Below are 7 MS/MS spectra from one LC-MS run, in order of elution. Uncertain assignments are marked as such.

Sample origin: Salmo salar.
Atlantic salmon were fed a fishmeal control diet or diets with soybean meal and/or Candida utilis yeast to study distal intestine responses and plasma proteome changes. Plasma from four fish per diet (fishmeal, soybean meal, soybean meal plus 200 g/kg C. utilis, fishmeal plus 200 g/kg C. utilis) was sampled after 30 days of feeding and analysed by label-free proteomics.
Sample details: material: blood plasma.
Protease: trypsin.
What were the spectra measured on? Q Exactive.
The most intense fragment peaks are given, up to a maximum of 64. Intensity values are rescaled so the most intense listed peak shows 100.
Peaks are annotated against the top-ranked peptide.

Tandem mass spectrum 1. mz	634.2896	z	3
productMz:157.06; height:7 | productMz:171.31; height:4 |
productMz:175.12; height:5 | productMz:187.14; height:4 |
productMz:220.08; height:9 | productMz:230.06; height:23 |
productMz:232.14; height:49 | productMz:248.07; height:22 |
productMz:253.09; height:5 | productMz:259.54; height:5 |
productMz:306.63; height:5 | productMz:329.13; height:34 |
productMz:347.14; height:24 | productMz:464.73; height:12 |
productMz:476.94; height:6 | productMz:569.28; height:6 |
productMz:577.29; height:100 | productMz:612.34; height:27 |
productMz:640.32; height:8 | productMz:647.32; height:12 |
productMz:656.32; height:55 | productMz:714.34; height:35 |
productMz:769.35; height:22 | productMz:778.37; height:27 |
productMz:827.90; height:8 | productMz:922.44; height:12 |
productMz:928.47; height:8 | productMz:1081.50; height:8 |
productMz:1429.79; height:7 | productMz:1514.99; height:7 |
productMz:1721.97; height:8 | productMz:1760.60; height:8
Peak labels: 175.12 = y1+ +R | 232.14 = y2+ +G | 928.47 = y9+ | 464.73 = y9++ | 577.29 = y12++ +PGA | 656.32 = y14++ +GT | 248.07 = b2+ +C(+57.02)S | 347.14 = b3+ +V | 640.32 = y6-NH3+ | 647.32 = y14-H2O++ | 230.06 = b2-H2O+ | 329.13 = b3-H2O+ | 769.35 = b16-NH3++ | 220.08 = a2+
Match: C(+57.02)SVQDGTPGAP(+15.99)GTPGRDGR (prob. 0.30) / C(+57.02)SVQDGTPGAPGTP(+15.99)GRDGR (prob. 0.10)
Same sequence; the site is what is uncertain.

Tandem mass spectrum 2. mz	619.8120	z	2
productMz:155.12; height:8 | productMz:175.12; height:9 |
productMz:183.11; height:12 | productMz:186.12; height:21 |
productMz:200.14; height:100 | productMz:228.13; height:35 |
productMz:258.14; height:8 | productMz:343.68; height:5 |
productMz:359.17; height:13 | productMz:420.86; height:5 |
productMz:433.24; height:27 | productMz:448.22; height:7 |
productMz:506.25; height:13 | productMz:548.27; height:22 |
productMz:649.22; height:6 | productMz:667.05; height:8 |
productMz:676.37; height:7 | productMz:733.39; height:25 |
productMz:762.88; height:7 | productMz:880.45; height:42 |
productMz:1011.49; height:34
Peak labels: 433.24 = y4+ | 548.27 = y5+ +D | 733.39 = y6+ +K(+57.02) | 880.45 = y7+ +F | 1011.49 = y8+ +M | 228.13 = b2+ +NL | 359.17 = b3+ +M | 506.25 = b4+ +F | 258.14 = y2-NH3+ | 200.14 = a2+ | 448.22 = FK(+57.02)D internal
Match: NLMFK(+57.02)DSAQK (prob. 0.70)

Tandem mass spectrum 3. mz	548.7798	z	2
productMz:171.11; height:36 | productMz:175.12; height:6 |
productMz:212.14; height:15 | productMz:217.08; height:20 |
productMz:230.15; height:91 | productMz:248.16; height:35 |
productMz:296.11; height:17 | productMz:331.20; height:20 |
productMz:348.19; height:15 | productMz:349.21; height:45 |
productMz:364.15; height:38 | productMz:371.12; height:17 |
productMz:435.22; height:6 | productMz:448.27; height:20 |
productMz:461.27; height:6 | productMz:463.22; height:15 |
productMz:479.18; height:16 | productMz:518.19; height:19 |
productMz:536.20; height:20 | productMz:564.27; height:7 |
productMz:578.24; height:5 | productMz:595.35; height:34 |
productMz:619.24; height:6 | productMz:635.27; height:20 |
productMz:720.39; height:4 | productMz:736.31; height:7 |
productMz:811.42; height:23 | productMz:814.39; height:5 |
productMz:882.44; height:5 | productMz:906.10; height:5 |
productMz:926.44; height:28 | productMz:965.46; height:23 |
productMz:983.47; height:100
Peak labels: 248.16 = y2+ +KT | 349.21 = y3+ +T | 448.27 = y4+ +V | 595.35 = y5+ +F | 811.42 = y7+ +SE | 926.44 = y8+ +D | 983.47 = y9+ +G | 171.11 = b2+ +IG | 230.15 = y2-H2O+ | 331.20 = y3-H2O+ | 965.46 = y9-H2O+ | 217.08 = SE internal | 348.19 = FVT internal | 364.15 = SEF internal | 463.22 = SEFV internal | 479.18 = DSEF internal
Match: IGDSEFVTKT (prob. 0.99)
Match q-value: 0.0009 | Protein match: Apolipoprotein C-I (apoc1, A0A1S3N6L4)

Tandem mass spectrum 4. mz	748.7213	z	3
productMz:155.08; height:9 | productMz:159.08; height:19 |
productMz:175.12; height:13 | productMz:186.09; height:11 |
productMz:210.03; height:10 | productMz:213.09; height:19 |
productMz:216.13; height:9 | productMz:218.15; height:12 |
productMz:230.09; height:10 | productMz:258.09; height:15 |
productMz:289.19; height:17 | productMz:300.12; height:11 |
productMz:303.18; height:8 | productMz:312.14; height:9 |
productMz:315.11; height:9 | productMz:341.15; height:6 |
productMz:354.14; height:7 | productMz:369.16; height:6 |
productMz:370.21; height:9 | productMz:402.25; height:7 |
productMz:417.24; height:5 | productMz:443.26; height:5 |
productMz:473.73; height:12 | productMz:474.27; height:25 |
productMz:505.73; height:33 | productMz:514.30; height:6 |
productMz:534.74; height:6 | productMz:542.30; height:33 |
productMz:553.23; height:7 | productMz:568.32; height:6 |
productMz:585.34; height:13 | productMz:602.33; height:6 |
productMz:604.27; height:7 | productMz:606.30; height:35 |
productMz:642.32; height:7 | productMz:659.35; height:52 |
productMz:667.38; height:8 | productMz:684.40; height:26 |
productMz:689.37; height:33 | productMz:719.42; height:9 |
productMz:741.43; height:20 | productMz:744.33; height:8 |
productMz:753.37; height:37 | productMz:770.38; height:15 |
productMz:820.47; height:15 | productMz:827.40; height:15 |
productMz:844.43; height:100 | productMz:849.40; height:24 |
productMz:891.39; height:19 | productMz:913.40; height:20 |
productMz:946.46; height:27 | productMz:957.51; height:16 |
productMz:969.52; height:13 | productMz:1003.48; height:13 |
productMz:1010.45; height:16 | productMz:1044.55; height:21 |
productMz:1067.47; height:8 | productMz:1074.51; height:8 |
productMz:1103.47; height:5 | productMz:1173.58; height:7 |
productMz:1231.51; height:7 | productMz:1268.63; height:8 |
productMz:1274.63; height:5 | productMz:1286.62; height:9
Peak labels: 218.15 = y2+ +AK | 289.19 = y3+ +A | 417.24 = y4+ +Q | 474.27 = y5+ +G | 602.33 = y6+ +Q | 659.35 = y7+ +G | 216.13 = b2+ +SK | 443.26 = b4+ +VQ | 514.30 = b5+ +A | 585.34 = b6+ +A | 684.40 = b7+ +V | 741.43 = b8+ +G | 969.52 = b10+ +PM | 1286.62 = b13+ +TES | 642.32 = y7-NH3+ | 770.38 = y8-H2O+ | 827.40 = y9-H2O+ | 568.32 = b6-NH3+ | 667.38 = b7-NH3+ | 820.47 = b9-H2O+ | 1268.63 = b13-H2O+ | 370.21 = VQAA internal
Match: SKVQAAVGPMTESLGEGQGQAAK (prob. 0.90)
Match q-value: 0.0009 | Protein match: Apolipoprotein A-II (apoa2, A0A1S3N7Q2)

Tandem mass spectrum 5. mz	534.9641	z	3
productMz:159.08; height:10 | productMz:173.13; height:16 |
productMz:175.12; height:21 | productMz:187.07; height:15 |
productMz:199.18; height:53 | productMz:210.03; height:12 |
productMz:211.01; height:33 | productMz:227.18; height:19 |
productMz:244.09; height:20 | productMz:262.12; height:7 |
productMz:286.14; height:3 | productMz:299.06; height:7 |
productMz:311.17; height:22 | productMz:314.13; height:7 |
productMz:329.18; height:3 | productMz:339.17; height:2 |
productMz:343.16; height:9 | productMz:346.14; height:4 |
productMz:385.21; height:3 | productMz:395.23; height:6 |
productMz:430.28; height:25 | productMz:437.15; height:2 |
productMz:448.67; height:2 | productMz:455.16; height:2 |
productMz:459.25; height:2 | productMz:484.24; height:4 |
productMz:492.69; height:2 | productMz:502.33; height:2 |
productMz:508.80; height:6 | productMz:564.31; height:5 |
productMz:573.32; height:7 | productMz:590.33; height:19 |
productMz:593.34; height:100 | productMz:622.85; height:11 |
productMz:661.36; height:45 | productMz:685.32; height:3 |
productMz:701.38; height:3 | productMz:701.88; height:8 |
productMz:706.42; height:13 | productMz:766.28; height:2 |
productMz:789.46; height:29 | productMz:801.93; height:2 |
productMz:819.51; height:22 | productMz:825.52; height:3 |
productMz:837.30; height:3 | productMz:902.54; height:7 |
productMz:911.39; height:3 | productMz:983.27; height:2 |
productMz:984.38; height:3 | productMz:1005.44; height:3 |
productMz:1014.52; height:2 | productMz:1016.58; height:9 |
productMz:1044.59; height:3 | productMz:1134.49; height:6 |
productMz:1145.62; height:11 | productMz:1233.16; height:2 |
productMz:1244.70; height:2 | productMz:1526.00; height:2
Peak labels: 175.12 = y1+ +R | 590.33 = y5+ | 661.36 = y6+ +A | 789.46 = y7+ +K | 395.23 = y7++ | 902.54 = y8+ +L | 1016.58 = y9+ +N | 508.80 = y9++ | 1145.62 = y10+ +E | 573.32 = y10++ | 1244.70 = y11+ +V | 622.85 = y11++ | 187.07 = b2+ +AD | 244.09 = b3+ +G | 564.31 = y10-H2O++ | 339.17 = b4-H2O+ | 159.08 = a2+ | 286.14 = DGL internal | 311.17 = SQL-H2O internal | 329.18 = SQL internal | 343.16 = VEN internal | 385.21 = DGLV internal
Match: ADGLVENLKASQLSR as its M+2 isotope (prob. 0.99)
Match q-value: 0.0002

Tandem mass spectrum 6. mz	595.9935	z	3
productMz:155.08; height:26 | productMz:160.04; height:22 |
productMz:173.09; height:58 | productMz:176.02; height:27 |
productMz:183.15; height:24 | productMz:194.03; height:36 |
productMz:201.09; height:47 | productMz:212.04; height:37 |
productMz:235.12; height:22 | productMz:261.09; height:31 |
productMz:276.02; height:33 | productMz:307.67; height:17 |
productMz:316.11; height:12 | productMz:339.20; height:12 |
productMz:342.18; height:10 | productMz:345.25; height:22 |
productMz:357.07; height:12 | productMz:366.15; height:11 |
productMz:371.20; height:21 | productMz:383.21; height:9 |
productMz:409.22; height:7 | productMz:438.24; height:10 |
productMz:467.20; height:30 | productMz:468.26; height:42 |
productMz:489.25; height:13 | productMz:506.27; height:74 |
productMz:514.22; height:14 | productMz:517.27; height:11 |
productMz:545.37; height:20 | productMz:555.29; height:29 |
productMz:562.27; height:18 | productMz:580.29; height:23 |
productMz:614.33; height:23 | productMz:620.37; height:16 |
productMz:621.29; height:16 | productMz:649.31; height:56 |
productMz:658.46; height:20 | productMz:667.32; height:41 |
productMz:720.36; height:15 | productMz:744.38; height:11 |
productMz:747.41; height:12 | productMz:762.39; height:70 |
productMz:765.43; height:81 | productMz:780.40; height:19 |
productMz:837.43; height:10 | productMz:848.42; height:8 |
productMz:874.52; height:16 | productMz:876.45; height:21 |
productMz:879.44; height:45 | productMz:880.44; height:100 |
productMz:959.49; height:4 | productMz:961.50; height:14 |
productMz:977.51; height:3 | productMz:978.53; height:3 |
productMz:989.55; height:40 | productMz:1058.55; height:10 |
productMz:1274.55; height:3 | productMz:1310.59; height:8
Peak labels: 371.20 = y3+ +HSK | 468.26 = y4+ +P | 555.29 = y5+ +S | 765.43 = y7+ +PI | 383.21 = y7++ | 366.15 = b3+ +(+43.01)-GQH | 467.20 = b4+ +T | 580.29 = b5+ +L | 667.32 = b6+ +S | 780.40 = b7+ +L | 747.41 = y7-H2O+ | 989.55 = y9-NH3+ | 562.27 = b5-H2O+ | 649.31 = b6-H2O+ | 762.39 = b7-H2O+ | 876.45 = b8-NH3+ | 438.24 = b8-H2O++ | 339.20 = IQP internal
Match: (+43.01)-GQHTLSLIQPISPHSK (prob. 0.85)
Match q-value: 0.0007 | Protein match: Alpha-2-macroglobulin isoform X1 (LOC106612536, A0ABM3FAW8)

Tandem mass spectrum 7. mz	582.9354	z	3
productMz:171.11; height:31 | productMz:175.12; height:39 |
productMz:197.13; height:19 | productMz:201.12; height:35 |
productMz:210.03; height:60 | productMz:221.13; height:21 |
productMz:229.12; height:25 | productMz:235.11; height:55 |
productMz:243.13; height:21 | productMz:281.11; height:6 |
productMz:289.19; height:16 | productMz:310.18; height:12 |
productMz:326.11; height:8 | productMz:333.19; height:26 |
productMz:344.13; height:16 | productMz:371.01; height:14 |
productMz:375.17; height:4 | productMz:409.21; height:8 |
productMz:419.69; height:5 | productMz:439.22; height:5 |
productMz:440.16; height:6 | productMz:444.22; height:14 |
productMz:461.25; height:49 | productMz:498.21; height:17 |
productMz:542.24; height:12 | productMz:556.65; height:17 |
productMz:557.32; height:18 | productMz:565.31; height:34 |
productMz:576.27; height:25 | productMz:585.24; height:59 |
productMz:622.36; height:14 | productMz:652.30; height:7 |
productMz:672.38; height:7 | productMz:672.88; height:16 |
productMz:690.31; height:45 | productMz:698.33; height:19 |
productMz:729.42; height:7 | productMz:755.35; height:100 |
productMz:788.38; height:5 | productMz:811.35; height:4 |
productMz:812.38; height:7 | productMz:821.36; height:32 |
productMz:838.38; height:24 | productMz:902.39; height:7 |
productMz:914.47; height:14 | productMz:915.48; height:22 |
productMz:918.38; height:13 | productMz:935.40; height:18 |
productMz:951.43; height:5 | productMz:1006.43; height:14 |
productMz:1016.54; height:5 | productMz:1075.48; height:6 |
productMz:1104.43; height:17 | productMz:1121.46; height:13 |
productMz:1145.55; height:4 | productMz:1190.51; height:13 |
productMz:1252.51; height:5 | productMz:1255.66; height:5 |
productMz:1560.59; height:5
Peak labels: 175.12 = y1+ +R | 333.19 = y3+ +GT | 461.25 = y4+ +Q | 576.27 = y5+ +D | 690.31 = y6+ +N | 821.36 = y7+ +M | 935.40 = y8+ +N | 1006.43 = y9+ +A | 1121.46 = y10+ +D | 1252.51 = y11+ +M | 171.11 = b2+ +GL | 444.22 = y4-NH3+ | 918.38 = y8-NH3+ | 1104.43 = y10-NH3+ | 344.13 = PMD internal
Match: GLIGGPMDANMNDQGTR (prob. 0.99)
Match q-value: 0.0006 | Protein match: Cystatin (CYT, B5X5W9)